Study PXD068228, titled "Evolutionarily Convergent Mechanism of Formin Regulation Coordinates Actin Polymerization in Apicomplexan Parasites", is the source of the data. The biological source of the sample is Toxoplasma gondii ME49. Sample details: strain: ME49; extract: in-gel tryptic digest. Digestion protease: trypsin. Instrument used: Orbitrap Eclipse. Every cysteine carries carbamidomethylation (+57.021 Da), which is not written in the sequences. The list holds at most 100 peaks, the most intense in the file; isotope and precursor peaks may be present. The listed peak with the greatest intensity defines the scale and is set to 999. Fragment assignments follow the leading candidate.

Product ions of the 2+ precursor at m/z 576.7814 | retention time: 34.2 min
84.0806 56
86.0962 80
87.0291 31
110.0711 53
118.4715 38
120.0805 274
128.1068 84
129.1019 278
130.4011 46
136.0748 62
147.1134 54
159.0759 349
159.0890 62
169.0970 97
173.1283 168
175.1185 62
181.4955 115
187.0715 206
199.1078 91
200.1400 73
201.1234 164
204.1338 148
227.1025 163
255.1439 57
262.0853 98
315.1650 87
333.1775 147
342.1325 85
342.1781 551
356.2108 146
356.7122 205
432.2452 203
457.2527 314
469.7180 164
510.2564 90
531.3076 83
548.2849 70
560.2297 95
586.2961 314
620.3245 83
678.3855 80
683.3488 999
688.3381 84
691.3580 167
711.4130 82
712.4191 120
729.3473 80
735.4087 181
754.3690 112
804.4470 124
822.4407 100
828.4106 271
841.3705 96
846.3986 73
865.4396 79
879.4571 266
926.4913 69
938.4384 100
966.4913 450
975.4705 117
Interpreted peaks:
m/z 966.4913: y10
m/z 159.0759: a2
m/z 129.1019: y1-H2O
m/z 120.0805: immonium F
m/z 879.4571: y9
m/z 187.0715: b2
m/z 432.2452: y4
m/z 735.4087: y7
m/z 204.1338: y2
m/z 333.1775: y3
m/z 822.4407: y8
m/z 510.2564: y11-H2O²⁺
m/z 315.1650: y3-H2O
m/z 531.3076: y5
m/z 678.3855: y6
m/z 84.0806: immonium K-NH3
m/z 147.1134: y1
Candidate: DASGSGFVVEGK - very strong
PTMs: none
Formula: C49H77N13O19
Intensity explained: 33%
Bond coverage: 10 of 11
Neutral mass: 1151.548 Da